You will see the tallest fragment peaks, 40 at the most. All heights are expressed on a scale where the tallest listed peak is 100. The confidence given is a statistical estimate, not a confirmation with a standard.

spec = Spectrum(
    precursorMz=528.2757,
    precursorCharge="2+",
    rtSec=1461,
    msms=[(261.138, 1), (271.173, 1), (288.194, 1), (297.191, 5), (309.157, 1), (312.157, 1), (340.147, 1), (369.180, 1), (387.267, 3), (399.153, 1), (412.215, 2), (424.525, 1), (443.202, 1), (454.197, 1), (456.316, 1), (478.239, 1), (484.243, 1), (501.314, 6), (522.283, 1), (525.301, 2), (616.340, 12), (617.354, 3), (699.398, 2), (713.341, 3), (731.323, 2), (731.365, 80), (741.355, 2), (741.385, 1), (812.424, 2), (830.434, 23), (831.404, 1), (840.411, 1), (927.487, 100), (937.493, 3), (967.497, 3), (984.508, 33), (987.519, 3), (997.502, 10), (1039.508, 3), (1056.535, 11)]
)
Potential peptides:
  AGPVDDNVLR | 99%
Modifications: none | Theoretical neutral mass: 1054.5407 Da | Error: -3.7 ppm | Bond coverage: 7 of 9 | From protein: Deoxyhypusine synthase-like protein (CC_0359, Q9AB72) | Species: Caulobacter vibrioides | Peptide ends: one end was not made by the enzyme | Order not fixed by the main ion series: V8-R10
Ions assigned: {"927.487": "y8+", "731.365": "y6+", "984.508": "y9+", "830.434": "y7+", "616.340": "y5+", "501.314": "y4+", "387.267": "y3+", "812.424": "y7-H2O+", "484.243": "y9-NH3++", "271.173": "y2-NH3+", "312.157": "internal-PVD"}

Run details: Biological source: Caulobacter vibrioides NA1000. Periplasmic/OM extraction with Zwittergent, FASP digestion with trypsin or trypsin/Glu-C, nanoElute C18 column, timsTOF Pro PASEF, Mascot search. Sample conditions: strain: NA1000; medium: PYE. Digestion enzyme: trypsin. Run on timsTOF Pro.